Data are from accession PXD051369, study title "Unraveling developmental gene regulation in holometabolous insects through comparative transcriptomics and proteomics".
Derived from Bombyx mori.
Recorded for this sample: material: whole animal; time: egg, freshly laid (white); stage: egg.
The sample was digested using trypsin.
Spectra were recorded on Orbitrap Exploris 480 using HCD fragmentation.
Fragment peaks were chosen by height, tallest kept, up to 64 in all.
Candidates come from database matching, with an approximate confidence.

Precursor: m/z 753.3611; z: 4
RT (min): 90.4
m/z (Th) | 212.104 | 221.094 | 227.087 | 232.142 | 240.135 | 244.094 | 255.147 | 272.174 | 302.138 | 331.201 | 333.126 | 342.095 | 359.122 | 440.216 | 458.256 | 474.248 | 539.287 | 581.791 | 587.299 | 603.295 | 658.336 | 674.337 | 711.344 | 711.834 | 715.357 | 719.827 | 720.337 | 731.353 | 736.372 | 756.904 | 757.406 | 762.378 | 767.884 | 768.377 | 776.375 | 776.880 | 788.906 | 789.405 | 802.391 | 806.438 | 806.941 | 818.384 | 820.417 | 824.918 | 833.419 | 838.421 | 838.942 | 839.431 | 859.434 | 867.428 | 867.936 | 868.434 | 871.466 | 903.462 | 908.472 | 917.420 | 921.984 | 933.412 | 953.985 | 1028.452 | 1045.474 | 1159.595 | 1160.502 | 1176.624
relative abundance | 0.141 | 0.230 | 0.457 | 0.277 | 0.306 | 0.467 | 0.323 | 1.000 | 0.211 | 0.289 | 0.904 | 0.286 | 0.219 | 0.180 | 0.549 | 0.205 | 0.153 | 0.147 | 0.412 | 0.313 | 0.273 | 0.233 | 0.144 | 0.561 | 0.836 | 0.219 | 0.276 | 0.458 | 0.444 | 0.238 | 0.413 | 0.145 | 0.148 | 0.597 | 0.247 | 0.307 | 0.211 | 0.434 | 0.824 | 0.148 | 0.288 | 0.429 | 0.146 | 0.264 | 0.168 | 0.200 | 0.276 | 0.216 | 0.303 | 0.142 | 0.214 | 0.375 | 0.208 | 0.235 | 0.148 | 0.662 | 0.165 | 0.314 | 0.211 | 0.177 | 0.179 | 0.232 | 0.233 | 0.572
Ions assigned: [(272.174, "y2"), (458.256, "y3"), (587.299, "y4"), (658.336, "y5"), (715.357, "y6"), (802.391, "y7"), (917.420, "y8"), (1045.474, "y9"), (1160.502, "y10"), (240.135, "b2"), (440.216, "b4"), (539.287, "b5"), (581.791, "b10²⁺"), (719.827, "b12²⁺"), (776.375, "b13²⁺"), (255.147, "y2-NH3"), (1028.452, "y9-NH3"), (867.428, "b15-H2O²⁺"), (302.138, "internal-SVD"), (359.122, "internal-DQD"), (776.880, "b13²⁺ isotope"), (867.936, "b15-H2O²⁺ isotope"), (868.434, "b15-H2O²⁺ 2nd isotope")]
Best candidate: [Gln->pyro-Glu]-QKAEVYSHVHM[Oxidation]ELISVDQDSGAEWPR
How sure: high, 99%
Modifications: cyclisation to pyroglutamate on the N-terminus and oxidation on M11 | Theoretical neutral mass: 3009.3927 Da | Share of listed intensity explained: 40% | Backbone bonds with an ion: 15 of 25 | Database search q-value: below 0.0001 | Observed mass: 3009.415 Da